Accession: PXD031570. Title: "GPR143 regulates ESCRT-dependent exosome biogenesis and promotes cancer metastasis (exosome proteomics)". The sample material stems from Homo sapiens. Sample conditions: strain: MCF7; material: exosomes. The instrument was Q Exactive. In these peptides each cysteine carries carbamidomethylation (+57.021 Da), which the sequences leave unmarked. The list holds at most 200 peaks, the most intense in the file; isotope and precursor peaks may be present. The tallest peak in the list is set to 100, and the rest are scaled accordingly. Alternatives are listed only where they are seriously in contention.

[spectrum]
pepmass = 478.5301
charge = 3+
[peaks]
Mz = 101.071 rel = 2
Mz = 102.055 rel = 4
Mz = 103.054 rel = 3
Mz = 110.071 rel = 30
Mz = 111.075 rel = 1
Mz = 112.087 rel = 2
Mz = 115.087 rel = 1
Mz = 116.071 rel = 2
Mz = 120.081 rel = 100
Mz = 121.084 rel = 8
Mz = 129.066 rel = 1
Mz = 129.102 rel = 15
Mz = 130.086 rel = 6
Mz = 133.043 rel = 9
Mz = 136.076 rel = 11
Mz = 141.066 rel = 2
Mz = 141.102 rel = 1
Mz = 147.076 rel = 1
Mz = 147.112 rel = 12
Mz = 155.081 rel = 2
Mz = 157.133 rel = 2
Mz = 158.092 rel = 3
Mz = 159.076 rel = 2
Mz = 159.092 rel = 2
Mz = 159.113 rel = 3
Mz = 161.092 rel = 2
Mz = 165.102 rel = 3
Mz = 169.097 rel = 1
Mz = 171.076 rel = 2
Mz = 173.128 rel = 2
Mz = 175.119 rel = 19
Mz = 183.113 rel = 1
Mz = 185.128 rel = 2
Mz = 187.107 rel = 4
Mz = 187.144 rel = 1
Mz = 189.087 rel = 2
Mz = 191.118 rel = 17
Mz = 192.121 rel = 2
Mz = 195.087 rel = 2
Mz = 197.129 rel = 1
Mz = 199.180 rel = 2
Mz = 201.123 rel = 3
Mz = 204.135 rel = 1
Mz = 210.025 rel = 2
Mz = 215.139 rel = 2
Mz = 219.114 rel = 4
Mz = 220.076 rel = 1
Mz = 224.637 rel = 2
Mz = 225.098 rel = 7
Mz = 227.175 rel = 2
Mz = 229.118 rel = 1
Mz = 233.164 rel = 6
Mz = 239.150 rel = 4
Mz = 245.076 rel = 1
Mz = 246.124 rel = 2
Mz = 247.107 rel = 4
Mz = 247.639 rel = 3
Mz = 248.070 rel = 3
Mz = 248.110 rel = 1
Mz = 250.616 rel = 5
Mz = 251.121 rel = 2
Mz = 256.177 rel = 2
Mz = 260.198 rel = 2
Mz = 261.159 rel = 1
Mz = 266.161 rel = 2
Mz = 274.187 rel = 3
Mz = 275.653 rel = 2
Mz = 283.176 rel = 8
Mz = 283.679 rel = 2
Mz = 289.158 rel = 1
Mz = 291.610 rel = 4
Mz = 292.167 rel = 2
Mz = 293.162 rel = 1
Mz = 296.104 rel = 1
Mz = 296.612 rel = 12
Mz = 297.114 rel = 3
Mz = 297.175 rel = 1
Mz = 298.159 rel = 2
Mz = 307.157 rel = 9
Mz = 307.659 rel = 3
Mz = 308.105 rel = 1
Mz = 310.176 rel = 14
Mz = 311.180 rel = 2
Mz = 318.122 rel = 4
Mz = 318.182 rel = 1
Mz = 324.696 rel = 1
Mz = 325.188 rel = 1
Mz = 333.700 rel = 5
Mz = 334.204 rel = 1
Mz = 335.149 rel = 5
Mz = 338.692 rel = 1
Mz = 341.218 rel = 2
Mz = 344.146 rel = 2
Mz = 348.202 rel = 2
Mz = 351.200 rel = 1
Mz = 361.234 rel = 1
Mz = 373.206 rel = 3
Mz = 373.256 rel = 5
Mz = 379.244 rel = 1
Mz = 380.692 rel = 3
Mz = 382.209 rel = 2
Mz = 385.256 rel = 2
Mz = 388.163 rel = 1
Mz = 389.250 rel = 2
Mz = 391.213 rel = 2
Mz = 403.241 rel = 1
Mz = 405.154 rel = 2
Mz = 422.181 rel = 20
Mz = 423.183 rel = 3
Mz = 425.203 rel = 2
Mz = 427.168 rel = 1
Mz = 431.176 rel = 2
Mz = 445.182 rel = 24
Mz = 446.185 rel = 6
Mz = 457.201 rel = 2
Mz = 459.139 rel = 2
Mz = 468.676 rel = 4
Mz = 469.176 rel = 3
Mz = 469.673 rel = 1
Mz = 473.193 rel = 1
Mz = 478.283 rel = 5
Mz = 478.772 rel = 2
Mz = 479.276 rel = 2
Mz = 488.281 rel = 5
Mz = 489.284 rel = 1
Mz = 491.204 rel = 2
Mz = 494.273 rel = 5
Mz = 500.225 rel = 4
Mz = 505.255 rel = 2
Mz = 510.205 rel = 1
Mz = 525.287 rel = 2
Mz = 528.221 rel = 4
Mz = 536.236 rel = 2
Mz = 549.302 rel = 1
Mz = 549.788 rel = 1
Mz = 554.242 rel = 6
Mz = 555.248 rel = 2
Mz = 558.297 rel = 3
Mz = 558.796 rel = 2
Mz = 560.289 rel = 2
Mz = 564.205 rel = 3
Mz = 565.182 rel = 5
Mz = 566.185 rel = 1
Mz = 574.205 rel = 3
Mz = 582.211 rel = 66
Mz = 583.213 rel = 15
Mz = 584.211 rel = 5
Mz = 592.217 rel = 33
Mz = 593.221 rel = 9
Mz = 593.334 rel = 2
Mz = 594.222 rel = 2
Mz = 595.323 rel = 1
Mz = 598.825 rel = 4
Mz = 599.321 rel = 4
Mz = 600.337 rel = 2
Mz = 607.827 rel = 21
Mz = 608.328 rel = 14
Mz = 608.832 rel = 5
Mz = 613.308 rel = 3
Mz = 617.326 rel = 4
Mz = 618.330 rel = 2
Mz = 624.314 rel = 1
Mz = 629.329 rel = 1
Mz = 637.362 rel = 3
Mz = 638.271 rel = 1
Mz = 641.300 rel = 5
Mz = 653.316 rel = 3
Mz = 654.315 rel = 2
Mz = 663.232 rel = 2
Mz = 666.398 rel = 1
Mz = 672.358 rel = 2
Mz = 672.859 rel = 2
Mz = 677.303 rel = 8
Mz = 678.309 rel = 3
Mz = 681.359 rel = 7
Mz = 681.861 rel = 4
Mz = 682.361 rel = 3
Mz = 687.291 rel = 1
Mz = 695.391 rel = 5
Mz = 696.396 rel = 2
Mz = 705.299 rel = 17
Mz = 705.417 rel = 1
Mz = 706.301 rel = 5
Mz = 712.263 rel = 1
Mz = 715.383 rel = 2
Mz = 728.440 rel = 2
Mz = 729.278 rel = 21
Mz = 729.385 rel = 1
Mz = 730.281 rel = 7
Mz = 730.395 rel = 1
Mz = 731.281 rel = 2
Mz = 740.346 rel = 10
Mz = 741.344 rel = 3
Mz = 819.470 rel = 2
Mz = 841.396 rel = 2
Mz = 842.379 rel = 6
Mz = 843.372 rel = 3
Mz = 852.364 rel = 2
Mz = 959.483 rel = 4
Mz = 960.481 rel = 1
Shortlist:
1. HSYGM[+15.9949]LFCSCR (99%)
Chemical formula: C59H88N18O18S3; Theoretical neutral mass: 1432.5686 Da; Source protein: GDNF family receptor alpha-1 (GFRA1, P56159); Residues the ladder does not order: H1-S2
Marked peaks:
110.071	imm H
111.075	imm H isotope
112.087	imm R-NH3
120.081	imm F
121.084	imm F isotope
133.043	imm C(cam)
136.076	imm Y
158.092	y1-NH3+
175.119	y1+
220.076	CS-CO internal
225.098	b2+
233.164	LF-CO internal
248.070	CS internal
261.159	LF internal
291.610	y4++
296.612	b5++
297.114	b5++ isotope
308.105	FC internal
318.122	y2-NH3+
335.149	y2+
344.146	b6-H2O++
388.163	b3+
405.154	y3-NH3+
422.181	y3+
423.183	y3+ isotope
427.168	b4-H2O+
445.182	b4+
446.185	b4+ isotope
457.201	precursor-CH4SO+++
528.221	b5-CH4SO+
564.205	y4-H2O+
565.182	y4-NH3+
566.185	y4-NH3+ isotope
574.205	b5-H2O+
582.211	y4+
583.213	y4+ isotope
584.211	y4+ 2nd isotope
592.217	b5+
593.221	b5+ isotope
594.222	b5+ 2nd isotope
641.300	b6-CH4SO+
677.303	a6+
678.309	a6+ isotope
687.291	b6-H2O+
705.299	b6+
706.301	b6+ isotope
729.278	y5+
730.281	y5+ isotope
731.281	y5+ 2nd isotope
852.364	b7+